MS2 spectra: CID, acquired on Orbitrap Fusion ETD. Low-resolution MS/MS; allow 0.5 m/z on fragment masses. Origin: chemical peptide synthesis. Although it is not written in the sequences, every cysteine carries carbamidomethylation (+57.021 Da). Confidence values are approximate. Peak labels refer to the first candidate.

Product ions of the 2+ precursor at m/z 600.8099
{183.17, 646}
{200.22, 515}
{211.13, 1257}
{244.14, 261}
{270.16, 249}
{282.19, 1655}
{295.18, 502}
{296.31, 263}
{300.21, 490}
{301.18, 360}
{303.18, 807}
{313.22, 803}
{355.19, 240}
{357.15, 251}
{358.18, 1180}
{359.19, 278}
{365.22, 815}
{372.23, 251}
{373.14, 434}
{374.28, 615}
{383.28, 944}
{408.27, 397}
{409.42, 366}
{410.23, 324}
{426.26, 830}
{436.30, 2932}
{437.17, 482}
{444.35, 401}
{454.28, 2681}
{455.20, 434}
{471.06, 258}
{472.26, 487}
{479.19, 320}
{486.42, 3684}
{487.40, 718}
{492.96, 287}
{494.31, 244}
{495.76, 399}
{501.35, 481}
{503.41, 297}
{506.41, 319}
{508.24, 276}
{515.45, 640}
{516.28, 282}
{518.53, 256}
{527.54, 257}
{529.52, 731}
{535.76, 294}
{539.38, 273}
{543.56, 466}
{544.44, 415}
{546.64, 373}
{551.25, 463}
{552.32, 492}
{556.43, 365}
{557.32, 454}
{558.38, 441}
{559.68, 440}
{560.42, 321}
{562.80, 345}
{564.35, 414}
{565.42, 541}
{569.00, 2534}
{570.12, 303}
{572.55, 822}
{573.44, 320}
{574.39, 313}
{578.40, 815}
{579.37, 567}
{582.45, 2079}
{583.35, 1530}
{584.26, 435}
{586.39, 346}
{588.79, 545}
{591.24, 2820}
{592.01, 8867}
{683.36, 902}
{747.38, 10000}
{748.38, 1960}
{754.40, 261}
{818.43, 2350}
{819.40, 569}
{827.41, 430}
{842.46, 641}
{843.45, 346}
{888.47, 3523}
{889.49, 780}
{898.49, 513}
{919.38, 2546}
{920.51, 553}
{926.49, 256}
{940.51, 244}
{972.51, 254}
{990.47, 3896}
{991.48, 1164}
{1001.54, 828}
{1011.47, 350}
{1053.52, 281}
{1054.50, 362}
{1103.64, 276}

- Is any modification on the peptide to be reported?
  Yes. To report: oxidation on M7.

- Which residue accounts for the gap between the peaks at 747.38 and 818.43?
  The separation is 71.05, consistent with alanine (A) at residue mass 71.04.

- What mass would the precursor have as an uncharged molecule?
  A neutral mass of 1199.605 Da follows from (m/z − 1.00728) × 2.

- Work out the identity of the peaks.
  y2 (303.18) | y4 (503.41) | y6 (747.38) | y7 (818.43) | y8 (919.38) | y9 (990.47) | y10 (1103.64) | b2 (211.13) | b3 (282.19) | b4 (383.28) | b5 (454.28) | b6 (551.25) | b9 (898.49) | y9-H2O (972.51) | b4-H2O (365.22) | b5-H2O (436.30) | a2 (183.17) | a5 (426.26) | parent-H2O^2 (592.01) | b5-H2O+i (437.17) | b5+i (455.20) | y6+i (748.38) | y7+i (819.40) | y8+i (920.51) | y9+i (991.48)

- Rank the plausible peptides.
  PLATAPM(+15.99)AEQR, almost certain